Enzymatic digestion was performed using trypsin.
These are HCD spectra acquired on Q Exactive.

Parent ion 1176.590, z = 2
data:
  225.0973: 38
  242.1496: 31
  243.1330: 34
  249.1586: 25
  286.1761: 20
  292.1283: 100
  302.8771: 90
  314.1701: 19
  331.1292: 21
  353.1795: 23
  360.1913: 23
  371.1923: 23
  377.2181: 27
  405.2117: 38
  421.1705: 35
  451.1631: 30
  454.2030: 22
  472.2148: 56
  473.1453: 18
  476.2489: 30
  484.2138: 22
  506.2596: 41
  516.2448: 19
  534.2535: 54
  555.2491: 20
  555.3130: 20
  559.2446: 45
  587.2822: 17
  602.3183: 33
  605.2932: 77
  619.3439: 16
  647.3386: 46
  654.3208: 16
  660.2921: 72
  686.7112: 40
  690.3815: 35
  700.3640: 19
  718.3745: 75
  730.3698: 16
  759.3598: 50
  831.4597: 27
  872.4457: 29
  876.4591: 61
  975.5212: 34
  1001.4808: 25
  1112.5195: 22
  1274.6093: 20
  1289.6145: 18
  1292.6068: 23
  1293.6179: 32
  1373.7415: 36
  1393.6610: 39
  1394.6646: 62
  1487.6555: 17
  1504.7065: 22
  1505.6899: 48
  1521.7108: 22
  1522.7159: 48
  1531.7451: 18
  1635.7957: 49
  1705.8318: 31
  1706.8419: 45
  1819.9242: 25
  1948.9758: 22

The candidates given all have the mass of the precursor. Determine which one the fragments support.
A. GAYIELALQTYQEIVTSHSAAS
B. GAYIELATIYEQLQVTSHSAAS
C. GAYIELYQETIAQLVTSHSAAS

Answer: A

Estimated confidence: almost certain
Identified fragments: 292.1283: b3; 314.1701: internal ELA; 353.1795: internal QEI-H2O; 371.1923: internal QEI; 377.2181: a4; 405.2117: b4; 421.1705: internal YQE; 454.2030: y5-H2O; 472.2148: y5; 506.2596: a5; 516.2448: b5-H2O; 534.2535: b5; 559.2446: y6; 619.3439: a6; 647.3386: b6; 660.2921: y7; 690.3815: a7; 700.3640: b7-H2O; 718.3745: b7; 759.3598: y8; 831.4597: b8; 872.4457: y9; 1001.4808: y10; 1112.5195: y11-NH3; 1292.6068: y12; 1293.6179: y12 isotope; 1393.6610: y13; 1394.6646: y13 isotope; 1521.7108: y14; 1705.8318: y16; 1706.8419: y16 isotope